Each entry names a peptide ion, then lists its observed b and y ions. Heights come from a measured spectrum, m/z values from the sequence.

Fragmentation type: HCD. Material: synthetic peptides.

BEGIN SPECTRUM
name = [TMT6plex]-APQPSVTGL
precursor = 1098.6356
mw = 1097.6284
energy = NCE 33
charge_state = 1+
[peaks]
290.171 (60) y3
301.207 (740) b1
389.239 (40) y4
398.260 (150) b2
476.271 (10) y5
526.319 (1000) b3
573.324 (800) y6
623.371 (30) b4
701.383 (20) y7
710.403 (330) b5
798.436 (430) y8
809.472 (300) b6
910.520 (170) b7
967.541 (70) b8
END SPECTRUM

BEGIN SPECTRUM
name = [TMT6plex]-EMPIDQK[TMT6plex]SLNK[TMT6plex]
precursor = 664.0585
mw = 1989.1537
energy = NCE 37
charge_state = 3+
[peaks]
359.213 (615) b1
376.276 (154) y1
490.253 (500) b2
490.319 (154) y2
524.350 (77) y5^2
588.379 (1000) y6^2
603.403 (115) y3
645.893 (115) y7^2
650.870 (115) b7^2
690.435 (231) y4
694.386 (77) b8^2
700.390 (77) b4
702.435 (38) y8^2
750.961 (500) y9^2
807.950 (115) b10^2
815.417 (500) b5
943.476 (38) b6
END SPECTRUM

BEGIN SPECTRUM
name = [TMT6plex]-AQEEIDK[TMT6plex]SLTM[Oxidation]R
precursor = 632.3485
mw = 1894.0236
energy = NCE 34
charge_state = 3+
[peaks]
175.119 (550) y1
301.207 (317) b1
322.154 (33) y2
423.202 (50) y3
429.266 (200) b2
490.792 (1000) y6^2
548.305 (67) y7^2
558.308 (367) b3
604.847 (283) y8^2
636.864 (533) b7^2
669.368 (133) y9^2
680.380 (533) b8^2
687.351 (467) b4
733.890 (67) y10^2
736.922 (617) b9^2
787.445 (450) b10^2
797.919 (67) y11^2
800.435 (83) b5
860.963 (200) b11^2
915.462 (783) b6
END SPECTRUM

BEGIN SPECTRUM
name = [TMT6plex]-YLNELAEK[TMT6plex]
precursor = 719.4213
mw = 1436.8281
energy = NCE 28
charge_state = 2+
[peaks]
376.276 (750) y1
393.234 (1000) b1
505.318 (440) y2
506.318 (560) b2
576.355 (620) y3
620.361 (370) b3
689.440 (490) y4
749.403 (820) b4
818.482 (250) y5
862.487 (480) b5
932.525 (500) y6
933.524 (630) b6
1045.609 (490) y7
1062.567 (320) b7
END SPECTRUM

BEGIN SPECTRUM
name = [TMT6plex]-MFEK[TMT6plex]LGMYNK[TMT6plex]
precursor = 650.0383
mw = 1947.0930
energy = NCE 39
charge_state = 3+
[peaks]
361.211 (930) b1
376.276 (1000) y1
490.319 (690) y2
497.793 (770) b4^2
508.279 (370) b2
554.335 (470) b5^2
582.846 (660) b6^2
637.322 (570) b3
648.366 (550) b7^2
653.382 (740) y3
656.397 (460) y7^2
720.918 (160) y8^2
729.898 (160) b8^2
784.422 (270) y4
786.920 (240) b9^2
794.452 (510) y9^2
841.444 (850) y5
954.528 (320) y6
994.580 (70) b4
1164.685 (40) b6
END SPECTRUM

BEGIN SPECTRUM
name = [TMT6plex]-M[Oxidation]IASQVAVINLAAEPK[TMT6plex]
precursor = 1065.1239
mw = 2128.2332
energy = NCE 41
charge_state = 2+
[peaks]
376.276 (100) y1
377.206 (110) b1
473.328 (1000) y2
490.290 (60) b2
561.327 (60) b3
602.371 (110) y3
648.359 (30) b4
673.408 (120) y4
744.445 (110) y5
776.417 (100) b5
857.529 (50) y6
875.486 (70) b6
946.523 (110) b7
971.572 (90) y7
1045.591 (60) b8
1084.656 (60) y8
1183.725 (30) y9
1254.762 (50) y10
1272.718 (10) b10
1353.830 (20) y11
END SPECTRUM

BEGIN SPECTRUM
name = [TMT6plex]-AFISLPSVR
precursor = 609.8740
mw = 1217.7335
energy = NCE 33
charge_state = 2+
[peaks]
175.119 (1000) y1
274.187 (60) y2
301.207 (610) b1
361.219 (10) y3
448.276 (360) b2
458.272 (210) y4
561.360 (260) b3
571.356 (80) y5
648.392 (380) b4
658.388 (280) y6
761.476 (510) b5
771.472 (180) y7
858.529 (10) b6
918.541 (290) y8
945.561 (110) b7
1044.629 (60) b8
END SPECTRUM

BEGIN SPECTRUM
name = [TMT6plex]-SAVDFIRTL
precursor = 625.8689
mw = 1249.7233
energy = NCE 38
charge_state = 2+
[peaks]
132.102 (40) y1
233.150 (150) y2
317.202 (210) b1
388.239 (230) b2
389.251 (110) y3
487.308 (150) b3
502.335 (40) y4
509.798 (320) b7^2
560.322 (70) b8^2
602.335 (1000) b4
649.403 (510) y5
749.403 (320) b5
764.430 (50) y6
862.487 (90) b6
863.499 (80) y7
934.536 (60) y8
END SPECTRUM

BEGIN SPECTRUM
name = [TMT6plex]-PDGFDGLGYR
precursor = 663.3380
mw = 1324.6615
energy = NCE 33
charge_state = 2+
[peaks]
175.119 (320) y1
338.182 (20) y2
442.250 (470) b2
499.271 (40) b3
565.309 (1000) y5
646.340 (80) b4
761.367 (560) b5
818.388 (210) b6
827.405 (30) y7
884.426 (600) y8
931.472 (150) b7
988.494 (280) b8
999.453 (70) y9
END SPECTRUM